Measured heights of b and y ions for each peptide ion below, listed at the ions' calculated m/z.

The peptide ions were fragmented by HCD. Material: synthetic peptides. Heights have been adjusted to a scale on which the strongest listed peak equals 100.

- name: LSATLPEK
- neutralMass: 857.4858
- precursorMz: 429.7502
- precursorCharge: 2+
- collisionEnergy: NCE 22
M/Z | Abund | annotation
--- | --- | ---
147.11 | 3 | y1
201.12 | 55 | b2
243.65 | 1 | y4^2+
272.16 | 2 | b3
276.16 | 1 | y2
294.17 | 1 | y5^2+
329.69 | 3 | y6^2+
373.21 | 36 | y3
486.29 | 11 | y4
583.34 | 1 | b6
587.34 | 24 | y5
658.38 | 100 | y6
712.39 | 1 | b7
745.41 | 88 | y7
$$$$

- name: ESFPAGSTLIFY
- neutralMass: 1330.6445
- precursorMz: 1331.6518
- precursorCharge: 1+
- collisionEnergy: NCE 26
M/Z | Abund | annotation
--- | --- | ---
329.15 | 6 | y2
364.15 | 3 | b3
461.20 | 2 | b4
532.24 | 6 | b5
555.32 | 1 | y4
589.26 | 10 | b6
676.29 | 14 | b7
777.34 | 20 | b8
800.42 | 5 | y7
871.46 | 2 | y8
890.43 | 77 | b9
968.51 | 84 | y9
1003.51 | 100 | b10
1115.58 | 20 | y10
1150.58 | 31 | b11
$$$$

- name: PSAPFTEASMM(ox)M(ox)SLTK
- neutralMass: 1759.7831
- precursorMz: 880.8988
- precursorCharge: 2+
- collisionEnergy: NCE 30
M/Z | Abund | annotation
--- | --- | ---
147.11 | 35 | y1
185.09 | 54 | b2
248.16 | 52 | y2
256.13 | 95 | b3
353.18 | 9 | b4
361.24 | 8 | y3
448.28 | 19 | y4
500.25 | 18 | b5
595.31 | 19 | y5
730.34 | 23 | b7
742.35 | 20 | y6
753.34 | 100 | y13^2+
788.86 | 28 | y14^2+
801.38 | 7 | b8
873.39 | 22 | y7
960.42 | 64 | y8
1031.46 | 69 | y9
1160.50 | 37 | y10
1261.55 | 71 | y11
1408.62 | 21 | y12
1505.67 | 56 | y13
$$$$

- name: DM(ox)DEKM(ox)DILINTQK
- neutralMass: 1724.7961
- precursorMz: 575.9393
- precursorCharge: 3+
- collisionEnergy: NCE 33
M/Z | Abund | annotation
--- | --- | ---
147.11 | 41 | y1
263.07 | 22 | b2
275.17 | 10 | y2
302.18 | 2 | y5^2+
376.22 | 21 | y3
378.10 | 6 | b3
391.64 | 3 | b6^2+
449.15 | 37 | b7^2+
490.26 | 53 | y4
505.69 | 4 | b8^2+
507.14 | 10 | b4
603.35 | 86 | y5
635.23 | 21 | b5
716.43 | 100 | y6
732.37 | 9 | y12^2+
782.27 | 6 | b6
829.51 | 4 | y7
897.30 | 55 | b7
944.54 | 8 | y8
1010.38 | 16 | b8
1091.58 | 3 | y9
1123.46 | 6 | b9
$$$$

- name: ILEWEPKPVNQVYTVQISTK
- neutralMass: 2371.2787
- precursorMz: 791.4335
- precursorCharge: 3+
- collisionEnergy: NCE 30
M/Z | Abund | annotation
--- | --- | ---
147.11 | 69 | y1
227.18 | 73 | b2
335.19 | 17 | y3
356.22 | 35 | b3
448.28 | 14 | y4
667.86 | 23 | b11^2+
675.40 | 23 | y6
690.38 | 18 | y12^2+
776.45 | 38 | y7
851.48 | 83 | y15^2+
939.51 | 100 | y8
1009.04 | 24 | y17^2+
1038.58 | 26 | y9
1073.56 | 45 | y18^2+
$$$$

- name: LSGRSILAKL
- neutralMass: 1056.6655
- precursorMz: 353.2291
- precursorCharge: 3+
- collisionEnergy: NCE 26
M/Z | Abund | annotation
--- | --- | ---
132.10 | 14 | y1
201.12 | 5 | b2
260.20 | 25 | y2
331.23 | 9 | y3
414.25 | 2 | b4
429.28 | 18 | y8^2+
444.32 | 5 | y4
463.79 | 10 | b9^2+
472.80 | 100 | y9^2+
501.28 | 10 | b5
614.36 | 39 | b6
727.45 | 3 | b7
798.48 | 3 | b8
$$$$

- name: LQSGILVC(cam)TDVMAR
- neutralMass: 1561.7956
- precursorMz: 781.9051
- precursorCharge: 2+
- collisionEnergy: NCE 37
M/Z | Abund | annotation
--- | --- | ---
175.12 | 32 | y1
242.15 | 55 | b2
246.16 | 4 | y2
329.18 | 5 | b3
386.20 | 6 | b4
476.26 | 53 | y4
499.29 | 6 | b5
591.29 | 7 | y5
692.34 | 15 | y6
852.37 | 67 | y7
951.44 | 81 | y8
1064.52 | 100 | y9
1177.61 | 7 | y10
1234.63 | 26 | y11
1321.66 | 79 | y12
$$$$

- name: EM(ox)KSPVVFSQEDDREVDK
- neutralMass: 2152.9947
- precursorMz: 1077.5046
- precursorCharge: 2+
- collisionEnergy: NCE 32
M/Z | Abund | annotation
--- | --- | ---
262.14 | 17 | y2
277.09 | 14 | b2
405.18 | 17 | b3
492.21 | 39 | b4
646.35 | 29 | y5
761.38 | 28 | y6
831.90 | 53 | y14^2+
875.42 | 19 | y15^2+
939.47 | 23 | y16^2+
1004.45 | 23 | b17^2+
1220.54 | 54 | y10
1367.61 | 80 | y11
1466.68 | 52 | y12
1662.80 | 100 | y14
1749.83 | 33 | y15
$$$$

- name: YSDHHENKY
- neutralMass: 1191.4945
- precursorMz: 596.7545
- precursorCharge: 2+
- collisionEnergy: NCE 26
M/Z | Abund | annotation
--- | --- | ---
310.18 | 11 | y2
414.19 | 12 | y6^2+
424.22 | 13 | y3
471.71 | 11 | y7^2+
506.22 | 100 | b8^2+
515.22 | 39 | y8^2+
690.32 | 10 | y5
769.29 | 27 | b6
883.33 | 10 | b7
$$$$

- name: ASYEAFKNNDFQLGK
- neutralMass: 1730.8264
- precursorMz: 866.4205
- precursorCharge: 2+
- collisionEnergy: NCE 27
M/Z | Abund | annotation
--- | --- | ---
147.11 | 19 | y1
159.08 | 3 | b2
204.13 | 96 | y2
317.22 | 89 | y3
322.14 | 9 | b3
445.28 | 30 | y4
451.18 | 47 | b4
522.22 | 43 | b5
532.28 | 7 | y9^2+
570.75 | 9 | b10^2+
592.35 | 74 | y5
605.81 | 13 | y10^2+
641.33 | 45 | y11^2+
644.29 | 10 | b11^2+
669.29 | 28 | b6
705.85 | 36 | y12^2+
707.37 | 16 | y6
708.31 | 19 | b12^2+
764.86 | 9 | b13^2+
787.39 | 63 | y13^2+
793.37 | 6 | b14^2+
797.38 | 12 | b7
821.42 | 26 | y7
830.90 | 28 | y14^2+
911.43 | 16 | b8
935.46 | 100 | y8
1025.47 | 10 | b9
1063.55 | 85 | y9
1140.50 | 50 | b10
1210.62 | 62 | y10
1281.66 | 44 | y11
1287.56 | 14 | b11
1410.70 | 11 | y12
1415.62 | 21 | b12
1528.71 | 17 | b13
1585.73 | 3 | b14
$$$$